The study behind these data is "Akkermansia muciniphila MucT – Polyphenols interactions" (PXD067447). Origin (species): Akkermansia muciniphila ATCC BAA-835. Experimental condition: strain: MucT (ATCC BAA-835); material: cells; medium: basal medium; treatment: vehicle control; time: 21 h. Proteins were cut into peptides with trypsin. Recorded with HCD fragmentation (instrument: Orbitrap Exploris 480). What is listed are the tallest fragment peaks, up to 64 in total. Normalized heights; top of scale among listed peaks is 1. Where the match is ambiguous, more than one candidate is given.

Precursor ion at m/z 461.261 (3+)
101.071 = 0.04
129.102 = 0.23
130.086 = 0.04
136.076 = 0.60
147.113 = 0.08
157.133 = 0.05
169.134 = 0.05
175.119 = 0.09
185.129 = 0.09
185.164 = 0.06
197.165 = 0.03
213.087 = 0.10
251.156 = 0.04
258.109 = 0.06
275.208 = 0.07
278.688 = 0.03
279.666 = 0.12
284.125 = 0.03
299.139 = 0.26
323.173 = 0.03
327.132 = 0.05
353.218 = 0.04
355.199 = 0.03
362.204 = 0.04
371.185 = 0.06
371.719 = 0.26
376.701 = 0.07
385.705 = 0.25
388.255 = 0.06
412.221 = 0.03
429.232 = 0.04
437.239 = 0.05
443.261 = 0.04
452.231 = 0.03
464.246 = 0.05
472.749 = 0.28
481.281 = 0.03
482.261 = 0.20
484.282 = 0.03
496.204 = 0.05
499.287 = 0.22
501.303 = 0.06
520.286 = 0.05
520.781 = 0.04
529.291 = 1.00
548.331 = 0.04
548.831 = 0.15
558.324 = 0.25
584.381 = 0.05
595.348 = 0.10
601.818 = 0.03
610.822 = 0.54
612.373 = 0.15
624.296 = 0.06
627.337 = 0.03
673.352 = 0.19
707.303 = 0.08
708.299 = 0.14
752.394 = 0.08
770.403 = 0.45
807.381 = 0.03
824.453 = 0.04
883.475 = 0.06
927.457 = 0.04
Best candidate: KLEQLPDGPEKK [almost certain]
Modifications: none
Chemical formula: C61H104N16O20
Explained intensity: 39%
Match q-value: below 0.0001
Species: Akkermansia muciniphila
Neutral mass: 1380.761 Da
Fragment assignments: 101.071 imm. Q, 129.102 y1-H2O, 130.086 y1-NH3, 147.113 y1, 251.156 y4(2+), 275.208 y2, 279.666 y5(2+), 284.125 GPE internal, 353.218 b3-H2O, 355.199 PEK internal, 376.701 y7-H2O(2+), 385.705 y7(2+), 412.221 GPEK internal, 481.281 b4-H2O, 482.261 b4-NH3, 484.282 y4-NH3, 496.204 PDGPE internal, 499.287 b4, 501.303 y4, 558.324 y5, 595.348 b5-NH3, 612.373 b5, 624.296 PDGPEK internal, 627.337 y11(2+), 673.352 y6, 752.394 y7-H2O, 770.403 y7, 824.453 b7